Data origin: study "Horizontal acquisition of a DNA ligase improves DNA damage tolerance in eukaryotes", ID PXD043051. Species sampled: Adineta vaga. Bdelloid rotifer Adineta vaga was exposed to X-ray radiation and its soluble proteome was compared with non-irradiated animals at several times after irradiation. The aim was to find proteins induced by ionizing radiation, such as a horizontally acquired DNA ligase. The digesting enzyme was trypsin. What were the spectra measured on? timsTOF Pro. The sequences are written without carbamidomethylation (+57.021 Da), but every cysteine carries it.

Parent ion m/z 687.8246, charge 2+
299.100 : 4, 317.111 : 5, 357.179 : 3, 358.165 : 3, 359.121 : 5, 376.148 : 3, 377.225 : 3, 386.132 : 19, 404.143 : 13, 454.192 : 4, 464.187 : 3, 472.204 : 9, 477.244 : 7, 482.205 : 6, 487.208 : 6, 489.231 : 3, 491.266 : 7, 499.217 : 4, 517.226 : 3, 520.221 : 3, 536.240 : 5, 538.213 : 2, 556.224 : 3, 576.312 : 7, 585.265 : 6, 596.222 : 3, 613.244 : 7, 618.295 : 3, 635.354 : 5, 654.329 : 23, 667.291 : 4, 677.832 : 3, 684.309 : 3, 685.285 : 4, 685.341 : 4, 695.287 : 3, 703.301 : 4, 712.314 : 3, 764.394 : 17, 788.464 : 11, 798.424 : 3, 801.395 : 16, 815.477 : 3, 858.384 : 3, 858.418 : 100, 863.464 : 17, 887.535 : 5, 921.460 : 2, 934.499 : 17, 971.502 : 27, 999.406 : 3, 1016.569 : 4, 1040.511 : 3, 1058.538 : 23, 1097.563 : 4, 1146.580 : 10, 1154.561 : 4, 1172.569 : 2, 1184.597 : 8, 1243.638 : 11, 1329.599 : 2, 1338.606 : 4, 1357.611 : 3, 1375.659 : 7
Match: DSNSLGFYNMVK
How sure: confident
Runners-up: nothing close
Modifications: none | Chemical formula: C60H91N15O20S | Precursor error: +4.4 ppm | Bonds covered: 8 of 11 | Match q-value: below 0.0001 | Measured neutral mass: 1373.635 Da | Order taken from the database: D1-S2, M10-K12
Peak assignments:
b3-H2O 299.100
b3 317.111
a4 376.148
y3 377.225
b4-H2O 386.132
b4 404.143
internal GFYN 482.205
a5 489.231
y4 491.266
b5-H2O 499.217
b5 517.226
internal FYNM 556.224
y5 654.329
b7-H2O 703.301
y6 801.395
y7 858.418
y8 971.502
y9-H2O 1040.511
y9 1058.538
y10-H2O 1154.561
y10 1172.569
Probable co-eluting peptide: DIEEVVLVGGSTR, charge 2, m/z 687.37; its peaks: y5 477.244, b4 487.208, y6 576.312, b6 685.341, y8 788.464, b7 798.424, y9 887.535, y10 1016.569